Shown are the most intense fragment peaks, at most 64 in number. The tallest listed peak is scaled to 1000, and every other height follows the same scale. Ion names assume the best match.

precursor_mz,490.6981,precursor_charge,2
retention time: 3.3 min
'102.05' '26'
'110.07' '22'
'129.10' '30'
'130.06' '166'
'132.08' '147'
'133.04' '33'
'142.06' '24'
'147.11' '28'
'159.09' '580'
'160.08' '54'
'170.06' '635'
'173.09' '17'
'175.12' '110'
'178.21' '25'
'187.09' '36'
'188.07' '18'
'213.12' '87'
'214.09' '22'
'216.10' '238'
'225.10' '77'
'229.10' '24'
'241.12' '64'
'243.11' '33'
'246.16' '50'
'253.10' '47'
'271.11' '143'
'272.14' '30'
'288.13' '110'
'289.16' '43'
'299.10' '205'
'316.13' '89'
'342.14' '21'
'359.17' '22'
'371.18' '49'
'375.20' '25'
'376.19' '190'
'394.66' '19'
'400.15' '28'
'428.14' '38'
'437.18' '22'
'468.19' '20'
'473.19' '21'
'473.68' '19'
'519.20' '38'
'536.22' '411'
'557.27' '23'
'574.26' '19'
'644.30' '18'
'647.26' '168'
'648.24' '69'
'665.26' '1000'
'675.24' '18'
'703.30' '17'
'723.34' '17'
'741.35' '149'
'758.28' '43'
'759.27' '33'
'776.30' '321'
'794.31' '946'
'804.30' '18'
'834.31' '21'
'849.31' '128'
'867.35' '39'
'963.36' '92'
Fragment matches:
175.12	y1 +R
289.16	y2 +N
376.19	y3 +S
536.22	y4 +C(cam)
665.26	y5 +E
794.31	y6 +E
316.13	b2 +WE
272.14	y2-NH3
359.17	y3-NH3
519.20	y4-NH3
647.26	y5-H2O
648.24	y5-NH3
776.30	y6-H2O
288.13	a2
102.05	Imm-E
133.04	Imm-C(cam)
159.09	Imm-W
Matches:
  WEEC(cam)SNR (prob. 99%)
Modified residues: carbamidomethylation on C4
Chemical formula: C39H57N13O15S
Calculated monoisotopic mass: 979.3818 Da
Precursor mass error: -0.1 ppm
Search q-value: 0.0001
Order taken from the database: none

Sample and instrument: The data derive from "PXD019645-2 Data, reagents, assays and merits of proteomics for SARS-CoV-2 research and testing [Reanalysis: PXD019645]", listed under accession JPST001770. Peptides were generated by digestion with trypsin. Acquisition was done on Orbitrap Fusion Lumos.